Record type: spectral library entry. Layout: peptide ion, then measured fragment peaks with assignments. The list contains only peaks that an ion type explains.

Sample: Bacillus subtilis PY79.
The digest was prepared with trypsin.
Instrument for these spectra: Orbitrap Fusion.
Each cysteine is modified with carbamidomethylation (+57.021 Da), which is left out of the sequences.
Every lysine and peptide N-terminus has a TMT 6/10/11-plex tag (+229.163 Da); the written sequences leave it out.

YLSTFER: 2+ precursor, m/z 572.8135
<120.081, 207> imm. F
<136.076, 157> imm. Y
<158.093, 65> y1-NH3
<175.119, 370> y1
<230.171, 570> cleaved tag
<287.136, 55> y2-NH3
<365.240, 87> a1
<393.235, 167> b1
<506.319, 125> b2
<575.341, 61> b3-H2O
<593.352, 171> b3
<639.312, 86> y5
<666.405, 65> a4
<676.390, 160> b4-H2O
<694.400, 265> b4
<752.397, 140> y6
<813.474, 77> a5
<841.469, 105> b5
<1144.623, 999> precursor
Confidence in the match: confident, 99%

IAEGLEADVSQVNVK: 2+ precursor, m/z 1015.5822
<230.171, 999> cleaved tag
<315.260, 252> a1
<343.256, 301> b1
<376.277, 389> y1
<414.293, 187> b2
<475.346, 148> y2
<515.340, 83> a3
<543.336, 235> b3
<572.363, 52> y3-NH3
<589.389, 218> y3
<600.358, 231> b4
<685.448, 122> a5
<688.459, 133> y4
<713.441, 206> b5
<814.492, 55> a6
<842.485, 223> b6
<903.548, 104> y6
<913.522, 111> b7
<1002.618, 93> y7
<1028.549, 495> b8
<1117.645, 53> y8
<1127.616, 118> b9
<1188.681, 71> y9
<1214.652, 75> b10
<1342.707, 51> b11
Confidence in the match: confident, 99%

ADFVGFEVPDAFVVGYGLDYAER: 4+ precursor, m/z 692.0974
<102.055, 50> imm. E
<120.081, 504> imm. F
<136.076, 238> imm. Y
<175.119, 129> y1
<177.103, 97> internal GF-CO
<205.098, 54> internal GF
<213.088, 247> internal PD
<230.171, 85> cleaved tag
<277.119, 49> internal FE
<284.125, 404> internal PDA
<334.141, 61> internal GFE
<375.200, 55> y3
<403.199, 195> y7-H2O 2+
<416.236, 322> b2
<431.194, 215> internal PDAF
<530.263, 127> internal PDAFV
<535.310, 75> a3
<538.264, 425> y4
<563.304, 445> b3
<634.378, 89> a4
<653.291, 252> y5
<662.373, 374> b4
<719.395, 999> b5
<766.375, 104> y6
<823.397, 459> y7
<838.469, 151> a6
<866.463, 408> b6
<967.511, 131> a7
<986.460, 189> y8
<995.506, 920> b7
<1043.482, 696> y9
<1094.574, 432> b8
<1142.550, 445> y10
<1241.619, 157> y11
<1388.685, 51> y12
Confidence in the match: confident, 99%

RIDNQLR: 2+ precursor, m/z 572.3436
<175.119, 315> y1
<230.170, 352> cleaved tag
<386.272, 86> b1
<530.306, 420> y4
<563.340, 87> precursor-H2O 2+
<563.832, 999> precursor-NH3 2+
<597.358, 177> b3-NH3
<614.384, 407> b3
<711.401, 74> b4-NH3
<728.428, 74> b4
<758.417, 145> y6
<828.489, 224> a5
<839.460, 157> b5-NH3
<856.486, 267> b5
Confidence in the match: confident, 99%

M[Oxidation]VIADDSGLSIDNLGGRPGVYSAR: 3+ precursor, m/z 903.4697
<175.120, 257> y1
<230.171, 320> cleaved tag
<377.207, 99> b1
<412.277, 239> b2-CH4SO
<525.362, 191> b3-CH4SO
<596.399, 103> b4-CH4SO
<711.427, 168> b5-CH4SO
<749.397, 579> y7
<826.454, 228> b6-CH4SO
<913.486, 104> b7-CH4SO
<945.492, 94> y9-NH3
<970.507, 292> b8-CH4SO
<1002.514, 410> y10-NH3
<1034.508, 96> b8
<1083.589, 80> b9-CH4SO
<1115.601, 93> y11-NH3
<1132.627, 152> y11
<1229.643, 256> y12-NH3
<1246.663, 999> y12
<1344.664, 180> y13-NH3
<1731.917, 81> y17
<1818.951, 646> y18
<1933.978, 479> y19
<2049.008, 119> y20
<2120.046, 144> y21
<2233.129, 194> y22
<2332.191, 164> y23
Confidence in the match: confident, 99%